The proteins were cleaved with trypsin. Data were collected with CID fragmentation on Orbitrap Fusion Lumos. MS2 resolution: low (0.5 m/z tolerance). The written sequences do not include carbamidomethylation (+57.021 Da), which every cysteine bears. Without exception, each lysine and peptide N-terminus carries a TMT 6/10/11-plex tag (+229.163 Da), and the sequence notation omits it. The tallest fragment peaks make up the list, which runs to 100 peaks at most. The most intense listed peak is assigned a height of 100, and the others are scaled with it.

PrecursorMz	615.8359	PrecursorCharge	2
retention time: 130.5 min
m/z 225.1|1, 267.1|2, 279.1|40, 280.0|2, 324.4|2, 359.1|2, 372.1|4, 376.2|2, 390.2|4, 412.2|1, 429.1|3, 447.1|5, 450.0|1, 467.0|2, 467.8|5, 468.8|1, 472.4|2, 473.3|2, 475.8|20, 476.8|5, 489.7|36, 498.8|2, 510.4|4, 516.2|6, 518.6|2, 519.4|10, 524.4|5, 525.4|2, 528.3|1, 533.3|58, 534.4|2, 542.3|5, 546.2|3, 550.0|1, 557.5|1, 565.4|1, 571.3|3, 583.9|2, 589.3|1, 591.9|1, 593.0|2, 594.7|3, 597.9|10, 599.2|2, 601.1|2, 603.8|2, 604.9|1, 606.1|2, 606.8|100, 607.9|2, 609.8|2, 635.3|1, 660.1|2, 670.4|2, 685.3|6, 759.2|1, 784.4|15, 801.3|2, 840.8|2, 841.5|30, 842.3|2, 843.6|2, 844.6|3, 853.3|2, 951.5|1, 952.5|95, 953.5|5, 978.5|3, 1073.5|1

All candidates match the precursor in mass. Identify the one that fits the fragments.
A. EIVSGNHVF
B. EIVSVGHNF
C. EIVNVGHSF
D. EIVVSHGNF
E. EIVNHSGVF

EIVNVGHSF, labeled C.

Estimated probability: 99%
Peak labels:
y3	390.2
y4	447.1
y5	546.2
b3	571.3
b4	685.3
b5	784.4
b6	841.5
b7	978.5
b7++	489.7
b8++	533.3
y3-H2O	372.1
y4-H2O	429.1
parent-H2O++	606.8
b6 isotope	842.3